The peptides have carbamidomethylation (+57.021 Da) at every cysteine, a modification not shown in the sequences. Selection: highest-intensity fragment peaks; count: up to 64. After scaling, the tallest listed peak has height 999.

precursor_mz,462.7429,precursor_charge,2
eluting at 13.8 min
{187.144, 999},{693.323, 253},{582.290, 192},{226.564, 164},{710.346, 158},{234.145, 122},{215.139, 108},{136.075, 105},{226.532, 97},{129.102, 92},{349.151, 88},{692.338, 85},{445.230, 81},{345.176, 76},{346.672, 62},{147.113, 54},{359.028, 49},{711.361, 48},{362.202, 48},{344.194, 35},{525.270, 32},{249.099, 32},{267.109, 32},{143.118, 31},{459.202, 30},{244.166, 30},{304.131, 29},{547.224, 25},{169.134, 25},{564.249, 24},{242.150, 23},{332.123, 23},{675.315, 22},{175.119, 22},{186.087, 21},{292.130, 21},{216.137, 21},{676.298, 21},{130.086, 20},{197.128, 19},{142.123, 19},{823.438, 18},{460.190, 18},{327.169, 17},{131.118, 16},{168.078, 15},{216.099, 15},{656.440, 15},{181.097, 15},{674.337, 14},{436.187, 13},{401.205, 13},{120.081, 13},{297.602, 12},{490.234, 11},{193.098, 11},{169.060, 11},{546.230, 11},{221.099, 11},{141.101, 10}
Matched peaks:
ion	m/z
y(1) +K	147.113
y(2) +S	234.145
y(3) +Q	362.202
y(4) +Y	525.270
y(5) +G	582.290
y(6) +Q	710.346
y(7) +L	823.438
b(2) +TL	215.139
y(1)-18	129.102
y(1)-17	130.086
y(2)-18	216.137
y(3)-18	344.194
y(3)-17	345.176
y(6)-18	692.338
y(6)-17	693.323
y(6)-18^2	346.672
b(2)-18	197.128
a(2)	187.144
QG internal	186.087
QS internal	216.099
LQ internal	242.150
YQ internal	292.130
QGY internal	349.151
GYQS internal	436.187
immonium Y	136.075
Leading candidate: TLQGYQSK
Confidence: 99%
Modifications: none | Formula: C40H65N11O14 | Precursor mass error: +0.0 ppm | Measured neutral mass: 923.471 Da

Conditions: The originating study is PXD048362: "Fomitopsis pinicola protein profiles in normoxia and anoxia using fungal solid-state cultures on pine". Organism(s): Fomitopsis pinicola. Digestion protease: trypsin. Mass spectrometer used: Orbitrap Exploris 480.